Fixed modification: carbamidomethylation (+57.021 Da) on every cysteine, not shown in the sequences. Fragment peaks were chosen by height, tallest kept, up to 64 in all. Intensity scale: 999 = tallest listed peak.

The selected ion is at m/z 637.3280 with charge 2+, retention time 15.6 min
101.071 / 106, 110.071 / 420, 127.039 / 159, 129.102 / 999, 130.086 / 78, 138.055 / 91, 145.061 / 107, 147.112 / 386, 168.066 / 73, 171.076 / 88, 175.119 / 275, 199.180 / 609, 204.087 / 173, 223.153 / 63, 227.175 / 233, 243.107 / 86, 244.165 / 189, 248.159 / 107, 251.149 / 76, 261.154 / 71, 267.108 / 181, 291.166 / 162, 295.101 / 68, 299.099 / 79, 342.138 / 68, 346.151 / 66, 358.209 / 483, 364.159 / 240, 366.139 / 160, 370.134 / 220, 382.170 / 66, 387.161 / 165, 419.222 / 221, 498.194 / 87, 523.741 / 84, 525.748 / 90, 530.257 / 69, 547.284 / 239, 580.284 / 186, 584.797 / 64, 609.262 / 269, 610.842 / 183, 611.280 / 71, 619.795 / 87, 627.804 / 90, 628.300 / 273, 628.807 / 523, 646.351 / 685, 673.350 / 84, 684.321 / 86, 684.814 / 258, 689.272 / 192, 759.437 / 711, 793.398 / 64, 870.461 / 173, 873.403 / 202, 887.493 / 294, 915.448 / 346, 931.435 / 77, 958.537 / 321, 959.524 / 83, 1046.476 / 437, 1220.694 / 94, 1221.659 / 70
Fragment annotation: 101.071 -> imm. Q, 129.102 -> y1-H2O, 130.086 -> y1-NH3, 145.061 -> b2, 147.112 -> y1, 243.107 -> int(GNA), 291.166 -> y3, 299.099 -> b4-NH3, 370.134 -> b5-NH3, 387.161 -> b5, 419.222 -> y4, 498.194 -> b6-NH3, 530.257 -> y5-NH3, 547.284 -> y5, 611.280 -> b7-NH3, 628.300 -> b7, 628.807 -> precursor-NH3++, 646.351 -> y6, 759.437 -> y7, 870.461 -> y8-NH3, 887.493 -> y8, 958.537 -> y9
Suggested sequence: GSGNAQIVQQGSK
Est. probability: 0.99
Mods: none; Elemental formula: C51H88N18O20; Theoretical neutral mass: 1272.6422 Da; Protein match: PWWP domain-containing protein (A0A7M7Q6D9); Protein positions: 1373-1385; Observed mass: 1272.641 Da

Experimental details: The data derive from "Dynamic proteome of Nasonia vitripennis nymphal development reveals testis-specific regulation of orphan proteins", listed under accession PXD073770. Organism of origin: Nasonia vitripennis. The protease used was trypsin. Spectra were acquired on Q Exactive HF.